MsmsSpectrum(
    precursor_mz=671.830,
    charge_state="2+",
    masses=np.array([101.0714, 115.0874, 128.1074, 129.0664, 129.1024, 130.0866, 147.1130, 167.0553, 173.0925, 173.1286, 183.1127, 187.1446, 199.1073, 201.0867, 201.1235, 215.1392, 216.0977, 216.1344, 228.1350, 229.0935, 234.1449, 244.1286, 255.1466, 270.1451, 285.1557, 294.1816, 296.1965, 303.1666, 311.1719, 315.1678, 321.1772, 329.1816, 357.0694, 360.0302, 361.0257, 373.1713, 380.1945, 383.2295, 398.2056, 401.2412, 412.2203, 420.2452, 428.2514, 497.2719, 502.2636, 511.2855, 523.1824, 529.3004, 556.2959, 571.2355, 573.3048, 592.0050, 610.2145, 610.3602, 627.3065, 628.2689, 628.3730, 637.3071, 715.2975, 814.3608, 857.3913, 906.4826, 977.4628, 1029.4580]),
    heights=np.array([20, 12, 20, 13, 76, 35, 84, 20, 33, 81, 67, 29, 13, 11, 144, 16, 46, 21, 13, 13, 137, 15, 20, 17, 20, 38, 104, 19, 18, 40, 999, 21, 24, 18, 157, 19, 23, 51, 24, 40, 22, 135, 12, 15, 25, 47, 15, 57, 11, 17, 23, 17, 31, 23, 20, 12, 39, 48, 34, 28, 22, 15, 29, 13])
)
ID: VTISQVSGC[Trioxidation]VSSK
Match confidence: fairly confident, 90%
Share of listed intensity explained: 76%
Bonds covered: 11 of 12
From protein: SprC (sprC, A1E5U3)
Protein's organism: Flavobacterium johnsoniae
Peak annotations: 147.1130 = y1, 234.1449 = y2, 321.1772 = y3, 420.2452 = y4, 571.2355 = y5, 628.2689 = y6, 715.2975 = y7, 814.3608 = y8, 1029.4580 = y10, 201.1235 = b2, 401.2412 = b4, 529.3004 = b5, 628.3730 = b6, 129.1024 = y1-H2O, 130.0866 = y1-NH3, 216.1344 = y2-H2O, 303.1666 = y3-H2O, 183.1127 = b2-H2O, 296.1965 = b3-H2O, 383.2295 = b4-H2O, 511.2855 = b5-H2O, 610.3602 = b6-H2O, 173.1286 = a2, 187.1446 = internal TI-CO, 215.1392 = internal TI, 216.0977 = internal SQ, 228.1350 = internal QV, 244.1286 = internal VSG, 311.1719 = internal ISQ-H2O, 315.1678 = internal SQV, 329.1816 = internal ISQ, 428.2514 = internal ISQV, 101.0714 = imm(Q)

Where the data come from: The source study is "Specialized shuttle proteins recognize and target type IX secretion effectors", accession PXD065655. The sample was sourced from Flavobacterium johnsoniae. The sample: strain: CJ1827 (streptomycin-resistant derivative of ATCC 17061); material: cell lysate; medium: Casitone Yeast Extract (CYE); extract: anti-GFP co-immunoprecipitation after DSSO cross-linking. The protease used was trypsin. The data come from Q Exactive Plus. Note that fragments of known charge are reported as if singly charged.